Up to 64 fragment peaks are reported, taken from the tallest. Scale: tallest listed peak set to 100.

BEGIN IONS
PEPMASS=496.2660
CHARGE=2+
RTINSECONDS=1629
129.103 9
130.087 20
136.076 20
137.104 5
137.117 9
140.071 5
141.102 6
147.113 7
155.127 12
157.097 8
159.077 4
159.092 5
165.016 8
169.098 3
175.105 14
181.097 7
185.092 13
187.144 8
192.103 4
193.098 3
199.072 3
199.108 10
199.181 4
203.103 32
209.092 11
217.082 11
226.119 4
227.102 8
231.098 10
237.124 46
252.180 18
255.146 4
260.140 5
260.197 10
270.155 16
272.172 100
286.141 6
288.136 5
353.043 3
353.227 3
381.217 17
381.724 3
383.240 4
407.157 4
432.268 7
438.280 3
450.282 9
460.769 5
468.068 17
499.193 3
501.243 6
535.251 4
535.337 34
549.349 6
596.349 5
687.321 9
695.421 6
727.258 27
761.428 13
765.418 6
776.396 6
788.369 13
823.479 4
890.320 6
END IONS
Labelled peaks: 252.180 is y2; 155.127 is y1; 209.092 is b2-H2O; 199.108 is a2; 137.117 is y1-H2O; 450.282 is y4; 227.102 is b2; 432.268 is y4-H2O; 765.418 is y7; 549.349 is y5; 286.141 is a3; 353.227 is y3
Likeliest peptide: EPSEVPTPK(+8.01), probability 0.90
Formula: C37[13C]6H70N8[15N]2O16
Precursor error: +6.2 ppm
Bonds covered: 6 of 8
Protein: High mobility group protein HMG-I/HMG-Y (HMGA1, P17096)
Organism: Homo sapiens
Observed mass: 990.517 Da
Order not fixed by the main ion series: E1-P2, S3-E4

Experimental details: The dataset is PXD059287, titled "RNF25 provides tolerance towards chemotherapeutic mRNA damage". The sample material stems from Homo sapiens. SILAC HAP1 lysates (RIPA, 500 mM NaCl, sonication) pooled 1:1:1, acetone precipitated, trypsin digested; diGly antibody or TiO2 enrichment, SCX fractionation, StageTips; nanoLC C18 55 cm, DDA top15 HCD on Orbitrap. Experimental condition: strain: HAP1; material: cells; dose: 5 µM; time: 4 hours; extract: diGly (ubiquitin remnant) peptide enrichment. The sample was digested using trypsin. Instrument = Q Exactive Plus; fragmentation = HCD.